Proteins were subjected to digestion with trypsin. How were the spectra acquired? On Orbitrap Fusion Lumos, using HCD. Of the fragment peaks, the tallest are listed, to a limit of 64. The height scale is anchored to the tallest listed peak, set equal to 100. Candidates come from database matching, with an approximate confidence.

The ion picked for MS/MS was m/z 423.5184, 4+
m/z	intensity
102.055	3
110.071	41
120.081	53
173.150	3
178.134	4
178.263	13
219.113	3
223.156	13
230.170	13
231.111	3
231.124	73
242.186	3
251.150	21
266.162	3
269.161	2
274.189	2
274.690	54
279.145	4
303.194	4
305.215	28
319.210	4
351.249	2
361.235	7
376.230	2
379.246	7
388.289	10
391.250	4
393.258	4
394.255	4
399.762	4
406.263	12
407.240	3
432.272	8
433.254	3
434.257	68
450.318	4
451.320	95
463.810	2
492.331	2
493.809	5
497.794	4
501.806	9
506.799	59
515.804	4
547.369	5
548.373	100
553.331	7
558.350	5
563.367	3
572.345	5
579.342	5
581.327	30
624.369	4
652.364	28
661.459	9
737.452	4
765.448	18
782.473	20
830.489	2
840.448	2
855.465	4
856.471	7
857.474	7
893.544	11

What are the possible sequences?
1) EFALK(+304.21)HLPK(+304.21) - fairly confident

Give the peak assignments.
y2 at 548.373, y1 at 451.320, b6-H2O^2 at 506.799, y2^2 at 274.690, imm. F at 120.081, imm. H at 110.071, whole tag at 305.215, HL internal at 251.150, HL-CO internal at 223.156, b5 at 893.544, y3 at 661.459, b7^2 at 572.345, y4^2 at 399.762, b6^2 at 515.804, y4-NH3^2 at 391.250, a1 at 102.055, FA internal at 219.113

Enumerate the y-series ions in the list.
y1, y2, y3 and y4.

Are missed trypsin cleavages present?
missed=1; after K5.

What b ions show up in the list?
b5, b6 and b7.